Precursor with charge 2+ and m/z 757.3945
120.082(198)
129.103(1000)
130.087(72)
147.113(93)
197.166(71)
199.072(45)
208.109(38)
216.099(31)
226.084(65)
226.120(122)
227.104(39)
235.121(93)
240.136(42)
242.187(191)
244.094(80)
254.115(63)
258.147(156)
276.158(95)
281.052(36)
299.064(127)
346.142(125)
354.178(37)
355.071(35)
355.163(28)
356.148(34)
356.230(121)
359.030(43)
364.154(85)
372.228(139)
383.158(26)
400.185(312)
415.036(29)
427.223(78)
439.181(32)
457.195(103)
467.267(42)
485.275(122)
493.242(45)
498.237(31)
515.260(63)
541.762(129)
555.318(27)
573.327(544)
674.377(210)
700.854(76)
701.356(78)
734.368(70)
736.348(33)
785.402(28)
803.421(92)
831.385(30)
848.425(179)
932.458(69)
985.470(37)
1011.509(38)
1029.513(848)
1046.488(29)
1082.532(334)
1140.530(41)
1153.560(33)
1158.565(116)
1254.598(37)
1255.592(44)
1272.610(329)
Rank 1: IKNEPEETPSIEK
Confidence: 0.99
PTMs: none
Theoretical neutral mass: 1512.7672 Da
Precursor error: +4.8 ppm
Intensity explained: 64%
Measured neutral mass: 1512.774 Da
Peak identities: [(129.103, "y1-H2O"), (1029.513, "y9"), (573.327, "y5"), (1272.610, "y11"), (674.377, "y6"), (242.187, "b2"), (258.147, "y2-H2O"), (485.275, "b4"), (356.230, "b3"), (1158.565, "y10"), (457.195, "PEET internal"), (276.158, "y2"), (147.113, "y1"), (803.421, "y7"), (244.094, "NE internal"), (427.223, "PSIE internal"), (701.356, "y12^2 13C"), (700.854, "y12^2"), (130.087, "y1-NH3"), (932.458, "y8"), (226.084, "NE-H2O internal"), (515.260, "y9^2"), (1255.592, "y11-NH3"), (467.267, "b4-H2O"), (227.104, "EP internal"), (1011.509, "y9-H2O"), (1254.598, "y11-H2O"), (356.148, "EPE internal"), (216.099, "NE-CO internal"), (785.402, "y7-H2O"), (555.318, "y5-H2O")]

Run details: The sample analysed here came from Homo sapiens. Fragmentation | HCD.